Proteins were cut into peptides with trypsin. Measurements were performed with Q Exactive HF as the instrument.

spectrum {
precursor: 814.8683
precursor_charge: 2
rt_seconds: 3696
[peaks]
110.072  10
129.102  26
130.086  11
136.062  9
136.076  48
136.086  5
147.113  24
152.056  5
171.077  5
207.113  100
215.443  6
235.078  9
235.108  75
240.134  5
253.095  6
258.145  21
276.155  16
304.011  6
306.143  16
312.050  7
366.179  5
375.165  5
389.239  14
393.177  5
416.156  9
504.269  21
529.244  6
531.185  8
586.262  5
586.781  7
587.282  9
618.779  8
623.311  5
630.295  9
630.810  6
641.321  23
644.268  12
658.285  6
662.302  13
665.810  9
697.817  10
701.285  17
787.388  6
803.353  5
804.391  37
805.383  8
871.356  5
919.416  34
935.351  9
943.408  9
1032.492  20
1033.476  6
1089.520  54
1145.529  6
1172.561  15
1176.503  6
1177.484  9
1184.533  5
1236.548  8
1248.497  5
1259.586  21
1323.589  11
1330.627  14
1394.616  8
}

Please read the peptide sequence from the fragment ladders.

With m/z 814.8683 and charge 2+, the precursor has a neutral mass of 1627.722 Da.

The y-ion series, read from the C-terminus, with a start of 19.018 (water plus a proton):
y1 147.113: +128.095 = K
y2 276.155: +129.042 = E
y3 389.239: +113.084 = L/I
y4 504.269: +115.030 = D
y5 641.321: +137.052 = H
y6 804.391: +163.070 = Y
y7 919.416: +115.025 = D
y8 1032.492: +113.076 = L/I
y9 1089.520: +57.028 = G
y10 1236.548: +147.028 = M(+15.99)
y11 1323.589: +87.041 = S
y12 1394.616: +71.027 = A
MH+ minus the last y ion: 234.11 = a gap, perhaps A + Y, or F + S, or H + P

b ladder (N-terminus first), start = proton (1.007):
b2 235.108: +234.101 = a gap, perhaps A + Y, or F + S, or H + P
b3 306.143: +71.035 = A
b4 393.177: +87.034 = S

Result: (234.101 Da)ASM[Oxidation]GLDYHDLEK, incomplete where a mass is shown. Leu and Ile weigh the same, so both are written L.

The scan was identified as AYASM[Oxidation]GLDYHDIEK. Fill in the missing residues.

- AY: calculated 234.100, observed 234.101
Its calculated mass is 1627.719 Da, and the precursor gives 1627.722.

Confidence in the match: high
Ions assigned: 110.07: H immonium, 129.10: y1-H2O, 130.09: y1-NH3, 136.08: Y immonium, 147.11: y1, 207.11: a2, 235.11: b2, 253.10: internal-HD, 258.15: y2-H2O, 276.16: y2, 306.14: b3, 366.18: internal-HDI, 375.17: b4-H2O, 389.24: y3, 393.18: b4, 416.16: internal-DYH, 504.27: y4, 529.24: internal-LDYH, 531.19: internal-DYHD, 586.78: y10-CH4SO 2+, 587.28: y10-CH4SO 2+ isotope, 618.78: y10 2+, 623.31: y5-H2O, 630.30: y11-CH4SO 2+, 641.32: y5, 662.30: y11 2+, 697.82: y12 2+, 804.39: y6, 919.42: y7, 1032.49: y8, 1089.52: y9, 1172.56: y10-CH4SO, 1176.50: b11-CH4SO, 1236.55: y10, 1259.59: y11-CH4SO, 1323.59: y11, 1330.63: y12-CH4SO, 1394.62: y12